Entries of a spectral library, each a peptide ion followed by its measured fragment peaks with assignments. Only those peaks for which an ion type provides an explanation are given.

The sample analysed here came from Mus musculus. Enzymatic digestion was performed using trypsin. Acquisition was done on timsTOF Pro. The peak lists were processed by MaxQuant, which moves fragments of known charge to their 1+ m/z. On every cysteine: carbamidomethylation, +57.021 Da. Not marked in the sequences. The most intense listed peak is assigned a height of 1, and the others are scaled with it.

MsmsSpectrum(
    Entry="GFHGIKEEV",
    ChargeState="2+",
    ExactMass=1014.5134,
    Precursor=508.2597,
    m_z=np.array([229.115, 299.206, 308.168, 324.141, 342.152, 369.175, 371.225, 387.186, 397.211, 399.174, 428.247, 436.266, 484.262, 486.255, 504.263, 512.256, 617.344, 640.352, 656.356, 674.367, 741.398, 751.385, 769.396, 793.413, 811.422, 880.421, 898.436, 1015.514]),
    height=np.array([0.120, 0.049, 0.124, 0.286, 0.359, 0.070, 0.063, 0.091, 0.061, 0.479, 0.279, 0.088, 0.260, 0.112, 0.365, 0.473, 0.107, 0.157, 0.171, 0.277, 0.119, 0.386, 0.274, 0.067, 1.000, 0.057, 0.394, 0.287]),
    label=["y2-H2O", "internal GIK", "internal HGI", "b3-H2O", "b3", "internal KEE-H2O", "internal IKE", "internal KEE", "y7-H2O^2", "b4", "internal GIKE", "internal HGIK", "a5", "y4-H2O", "y4", "b5", "y5", "b6", "y6-H2O", "y6", "a7", "b7-H2O", "b7", "y7-H2O", "y7", "b8-H2O", "b8", "parent"]
)
Estimated probability: 0.99

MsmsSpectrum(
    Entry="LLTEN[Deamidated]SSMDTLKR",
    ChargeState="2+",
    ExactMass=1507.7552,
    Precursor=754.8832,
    m_z=np.array([199.182, 310.209, 399.272, 416.302, 457.266, 469.237, 517.347, 518.250, 526.752, 591.277, 632.364, 641.797, 689.324, 698.334, 850.441, 937.482, 1034.489, 1052.502, 1181.543, 1265.578, 1282.588]),
    height=np.array([0.077, 0.103, 0.071, 0.074, 0.098, 0.154, 0.212, 0.084, 0.110, 0.081, 0.193, 0.348, 0.158, 0.130, 0.230, 0.463, 0.082, 1.000, 0.460, 0.406, 0.220]),
    label=["a2", "b3-H2O", "y3-NH3", "y3", "b4", "y8^2", "y4", "y9-NH3^2", "y9^2", "y10^2", "y5", "y11^2", "y12-H2O^2", "y12^2", "y7", "y8", "y9-H2O", "y9", "y10", "y11-NH3", "y11"]
)
Estimated probability: 0.99

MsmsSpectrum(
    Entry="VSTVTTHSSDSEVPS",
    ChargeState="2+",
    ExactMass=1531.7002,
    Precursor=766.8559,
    m_z=np.array([607.265, 726.373, 813.407, 926.383, 944.390, 1015.470, 1084.492, 1102.501, 1231.541, 1330.606]),
    height=np.array([0.208, 0.114, 0.155, 0.054, 0.189, 0.073, 0.064, 0.168, 0.557, 1.000]),
    label=["b12-H2O^2", "b7", "b8", "y9-H2O", "y9", "b10", "b11-H2O", "b11", "b12", "b13"]
)
Estimated probability: 0.99